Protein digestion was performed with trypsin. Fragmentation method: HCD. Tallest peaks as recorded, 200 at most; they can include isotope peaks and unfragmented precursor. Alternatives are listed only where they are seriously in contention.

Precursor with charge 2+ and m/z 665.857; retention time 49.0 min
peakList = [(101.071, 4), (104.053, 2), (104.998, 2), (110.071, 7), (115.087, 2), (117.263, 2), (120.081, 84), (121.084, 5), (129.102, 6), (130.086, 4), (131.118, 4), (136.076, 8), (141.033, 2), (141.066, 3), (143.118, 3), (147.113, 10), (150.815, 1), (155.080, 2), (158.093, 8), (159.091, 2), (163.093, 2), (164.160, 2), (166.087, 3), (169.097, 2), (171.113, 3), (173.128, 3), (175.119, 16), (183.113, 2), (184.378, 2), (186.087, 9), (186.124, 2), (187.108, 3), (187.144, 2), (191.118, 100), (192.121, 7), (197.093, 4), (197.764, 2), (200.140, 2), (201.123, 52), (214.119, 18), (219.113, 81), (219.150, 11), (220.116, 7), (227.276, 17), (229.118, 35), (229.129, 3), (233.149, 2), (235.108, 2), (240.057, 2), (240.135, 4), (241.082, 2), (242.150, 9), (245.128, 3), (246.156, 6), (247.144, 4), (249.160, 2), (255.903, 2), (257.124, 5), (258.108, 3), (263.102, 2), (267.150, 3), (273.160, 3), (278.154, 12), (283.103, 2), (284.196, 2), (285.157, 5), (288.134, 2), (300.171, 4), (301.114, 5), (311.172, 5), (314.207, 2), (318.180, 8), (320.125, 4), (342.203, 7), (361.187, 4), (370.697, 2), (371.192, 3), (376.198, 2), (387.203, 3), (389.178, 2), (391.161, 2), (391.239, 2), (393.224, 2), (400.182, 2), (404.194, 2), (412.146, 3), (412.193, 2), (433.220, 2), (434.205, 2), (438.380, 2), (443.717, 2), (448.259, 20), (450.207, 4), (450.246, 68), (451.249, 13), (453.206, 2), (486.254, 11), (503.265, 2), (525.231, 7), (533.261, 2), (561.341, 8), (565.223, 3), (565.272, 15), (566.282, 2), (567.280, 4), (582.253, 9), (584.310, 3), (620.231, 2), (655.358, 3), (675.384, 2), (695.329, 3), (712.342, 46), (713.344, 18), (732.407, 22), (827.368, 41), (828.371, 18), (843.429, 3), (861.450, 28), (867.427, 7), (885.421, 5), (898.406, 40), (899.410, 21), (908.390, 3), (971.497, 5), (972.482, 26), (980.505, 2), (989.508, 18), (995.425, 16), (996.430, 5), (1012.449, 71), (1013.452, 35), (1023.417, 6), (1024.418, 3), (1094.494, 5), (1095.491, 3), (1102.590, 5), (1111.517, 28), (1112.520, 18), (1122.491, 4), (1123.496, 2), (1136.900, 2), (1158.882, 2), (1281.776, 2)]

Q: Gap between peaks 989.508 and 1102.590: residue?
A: For a gap of 113.082, the match is leucine or isoleucine (L/I), with residue mass 113.084.

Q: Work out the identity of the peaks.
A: 147.113 y1 | 278.154 y2 | 391.239 y3 | 448.259 y4 | 561.341 y5 | 675.384 y6 | 732.407 y7 | 861.450 y8 | 989.508 y9 | 1102.590 y10 | 229.118 b2 | 342.203 b3 | 129.102 y1-H2O | 130.086 y1-NH3 | 971.497 y9-H2O | 972.482 y9-NH3 | 486.254 y9-H2O^2+ | 201.123 a2 | 314.207 a3 | 283.103 int EGN-H2O | 284.196 int IGL | 285.157 int GNI | 301.114 int EGN | 371.192 int IQE | 101.071 Q immonium | 104.053 M immonium

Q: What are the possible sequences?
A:
- DLIQEGNIGLMK - 99%

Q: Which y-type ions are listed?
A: y1, y2, y3, y4, y5, y6, y7, y8, y9 and y10.